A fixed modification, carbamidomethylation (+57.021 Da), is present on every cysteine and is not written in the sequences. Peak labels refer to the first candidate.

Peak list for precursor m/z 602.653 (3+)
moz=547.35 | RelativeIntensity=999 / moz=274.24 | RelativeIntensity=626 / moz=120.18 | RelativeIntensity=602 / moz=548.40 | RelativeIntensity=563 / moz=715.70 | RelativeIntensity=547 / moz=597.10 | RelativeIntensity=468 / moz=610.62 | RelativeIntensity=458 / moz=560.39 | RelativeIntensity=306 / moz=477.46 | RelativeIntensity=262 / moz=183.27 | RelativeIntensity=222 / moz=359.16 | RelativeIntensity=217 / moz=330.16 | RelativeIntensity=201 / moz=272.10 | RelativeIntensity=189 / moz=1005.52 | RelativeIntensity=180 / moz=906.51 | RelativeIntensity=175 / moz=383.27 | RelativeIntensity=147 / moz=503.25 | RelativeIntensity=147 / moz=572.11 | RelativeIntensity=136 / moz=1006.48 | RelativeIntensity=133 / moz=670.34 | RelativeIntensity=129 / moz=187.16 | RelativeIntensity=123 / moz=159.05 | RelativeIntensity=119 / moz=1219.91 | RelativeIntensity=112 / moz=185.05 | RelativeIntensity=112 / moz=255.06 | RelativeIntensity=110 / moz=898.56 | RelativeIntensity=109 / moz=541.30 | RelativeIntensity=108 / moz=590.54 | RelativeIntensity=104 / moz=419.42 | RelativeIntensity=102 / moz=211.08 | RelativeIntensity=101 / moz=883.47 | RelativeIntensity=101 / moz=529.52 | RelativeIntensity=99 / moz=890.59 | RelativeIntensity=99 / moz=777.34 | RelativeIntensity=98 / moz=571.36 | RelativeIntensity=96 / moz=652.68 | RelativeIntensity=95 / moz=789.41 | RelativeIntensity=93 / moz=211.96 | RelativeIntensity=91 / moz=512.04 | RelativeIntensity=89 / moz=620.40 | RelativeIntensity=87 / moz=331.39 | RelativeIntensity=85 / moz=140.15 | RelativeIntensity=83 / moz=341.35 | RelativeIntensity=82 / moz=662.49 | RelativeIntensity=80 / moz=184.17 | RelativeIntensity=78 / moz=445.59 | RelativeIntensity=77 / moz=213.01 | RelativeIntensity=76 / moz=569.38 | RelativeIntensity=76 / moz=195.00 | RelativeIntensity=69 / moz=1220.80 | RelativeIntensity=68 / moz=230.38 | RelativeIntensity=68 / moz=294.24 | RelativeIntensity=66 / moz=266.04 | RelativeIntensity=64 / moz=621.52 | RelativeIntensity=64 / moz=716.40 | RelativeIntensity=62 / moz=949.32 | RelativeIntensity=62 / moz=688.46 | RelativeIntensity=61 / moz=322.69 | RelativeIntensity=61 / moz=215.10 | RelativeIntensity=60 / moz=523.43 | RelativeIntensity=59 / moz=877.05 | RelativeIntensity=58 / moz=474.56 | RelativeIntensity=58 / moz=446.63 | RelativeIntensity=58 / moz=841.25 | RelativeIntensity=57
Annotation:
120.18,F immonium
274.24,y4(2+)
294.24,y2
359.16,b3-18
477.46,y12(3+)
503.25,y8(2+)
547.35,y4
569.38,b5-18
597.10,precursor-18(3+)
610.62,y10(2+)
662.49,y5
688.46,b6
715.70,y12(2+)
777.34,y6
789.41,y13(2+)
890.59,y7
898.56,b8-18
1005.52,y8
1006.48,y8 isotope
Best hit: QTFPITLDLDDPRFK
Reliability: 0.99
Modifications: none; Theoretical neutral mass: 1804.9359 Da; Cleavages seen: 10 of 14; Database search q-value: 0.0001; Protein: Aerobic magnesium-protoporphyrin IX monomethyl ester [oxidative] cyclase (acsF, A0AAX3WH39); Location: 288-302; Species: Methylorubrum extorquens; Order not shown by the fragments: Q1-T2, P4-I5, P12-R13, F14-K15

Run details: The sample derives from Methylorubrum extorquens PA1. Sample details: strain: PA1; material: bacterial cells; setting: in planta (Arabidopsis thaliana phyllosphere). Proteins were subjected to digestion with trypsin. Instrument: Orbitrap Fusion, HCD. The fragment scans are low resolution (about ±0.5 m/z).